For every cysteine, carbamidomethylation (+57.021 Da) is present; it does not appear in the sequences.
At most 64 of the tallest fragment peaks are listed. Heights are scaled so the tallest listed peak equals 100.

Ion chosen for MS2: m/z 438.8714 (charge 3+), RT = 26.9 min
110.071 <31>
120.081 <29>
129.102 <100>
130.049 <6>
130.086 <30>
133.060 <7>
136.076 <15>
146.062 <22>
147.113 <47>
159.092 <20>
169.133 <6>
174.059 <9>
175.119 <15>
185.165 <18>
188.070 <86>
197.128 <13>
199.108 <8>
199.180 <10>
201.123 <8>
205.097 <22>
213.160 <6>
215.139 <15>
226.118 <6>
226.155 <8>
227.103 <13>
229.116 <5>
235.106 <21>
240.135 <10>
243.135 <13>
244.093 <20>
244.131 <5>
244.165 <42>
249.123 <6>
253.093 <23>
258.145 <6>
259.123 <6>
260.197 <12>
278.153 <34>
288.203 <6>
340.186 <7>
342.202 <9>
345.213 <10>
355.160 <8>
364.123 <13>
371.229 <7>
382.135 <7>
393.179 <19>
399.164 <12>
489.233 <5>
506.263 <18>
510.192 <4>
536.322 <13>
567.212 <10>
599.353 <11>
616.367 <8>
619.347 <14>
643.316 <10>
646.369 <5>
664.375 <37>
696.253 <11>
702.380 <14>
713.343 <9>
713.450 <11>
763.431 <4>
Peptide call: HDEQGEIIDMK
Assignment confidence: very high
Modified residues: none
Elemental formula: C54H87N15O21S
Mass error: +0.2 ppm
Backbone bonds with an ion: 9 of 10
Protein: Uncharacterized protein LOC725439 (LOC725439, A0A7M7IGK5)
Location: 268-278
Protein's organism: Apis mellifera
Stretches of unproven order: H1-D2
Fragment matches:
y1 +K: 147.113
y2 +M: 278.153
y3 +D: 393.179
y4 +I: 506.263
y5 +I: 619.347
b2 +HD: 253.093
b3 +E: 382.135
b4 +Q: 510.192
b5 +G: 567.212
b6 +E: 696.253
y1-H2O: 129.102
y1-NH3: 130.086
y4-NH3: 489.233
b3-H2O: 364.123
internal IID: 342.202
imm. H: 110.071

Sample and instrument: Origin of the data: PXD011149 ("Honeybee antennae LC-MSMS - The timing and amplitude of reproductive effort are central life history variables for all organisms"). The sample material stems from Apis mellifera. The proteins were cleaved with trypsin. Acquired on Q Exactive.